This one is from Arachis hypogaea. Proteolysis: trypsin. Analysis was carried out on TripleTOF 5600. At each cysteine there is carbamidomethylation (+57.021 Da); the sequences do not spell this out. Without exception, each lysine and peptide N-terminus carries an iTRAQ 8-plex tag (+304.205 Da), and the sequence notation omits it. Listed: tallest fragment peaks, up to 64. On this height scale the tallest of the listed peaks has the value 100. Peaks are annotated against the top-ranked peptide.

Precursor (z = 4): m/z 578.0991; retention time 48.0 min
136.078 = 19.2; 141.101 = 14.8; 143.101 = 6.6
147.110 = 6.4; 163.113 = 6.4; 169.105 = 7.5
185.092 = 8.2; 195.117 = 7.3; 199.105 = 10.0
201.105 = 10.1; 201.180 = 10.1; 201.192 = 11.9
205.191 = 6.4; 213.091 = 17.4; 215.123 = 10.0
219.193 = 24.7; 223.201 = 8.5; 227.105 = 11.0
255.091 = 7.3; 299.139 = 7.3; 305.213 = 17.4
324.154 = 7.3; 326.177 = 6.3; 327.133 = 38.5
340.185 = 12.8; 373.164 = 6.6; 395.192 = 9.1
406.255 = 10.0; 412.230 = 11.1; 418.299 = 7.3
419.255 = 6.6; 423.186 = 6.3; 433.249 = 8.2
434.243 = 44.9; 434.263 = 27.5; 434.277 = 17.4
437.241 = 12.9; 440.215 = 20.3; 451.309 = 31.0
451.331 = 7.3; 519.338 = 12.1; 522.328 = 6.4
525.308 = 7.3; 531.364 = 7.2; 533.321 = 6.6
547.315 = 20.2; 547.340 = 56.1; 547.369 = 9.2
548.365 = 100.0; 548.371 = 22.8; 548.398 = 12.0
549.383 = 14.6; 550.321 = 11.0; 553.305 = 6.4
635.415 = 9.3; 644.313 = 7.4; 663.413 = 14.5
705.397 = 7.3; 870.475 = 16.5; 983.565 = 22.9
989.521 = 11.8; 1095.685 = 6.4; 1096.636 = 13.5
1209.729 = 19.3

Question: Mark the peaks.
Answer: 451.309 y1 | 548.371 y2 | 434.263 b1 | 547.340 b2 | 870.475 b5 | 983.565 b6 | 1096.636 b7 | 1209.729 b8 | 406.255 a1 | 519.338 a2 | 324.154 int PPE | 340.185 int PEL | 550.321 int PPELI | 305.213 cleaved tag

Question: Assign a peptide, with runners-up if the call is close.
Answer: EIPPELILPDNILPK, probability 0.99

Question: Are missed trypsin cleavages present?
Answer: Missed cleavages: none.

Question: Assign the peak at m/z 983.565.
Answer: m/z 983.565 is identified as b6, representing the first 6 residues (EIPPEL), charge 1+.

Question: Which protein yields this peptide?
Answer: Gamma carbonic anhydrase 1 (Ahy_B06g086132, A0A444YWV3), residues 251 to 265.

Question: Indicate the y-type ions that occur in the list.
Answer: y1 and y2.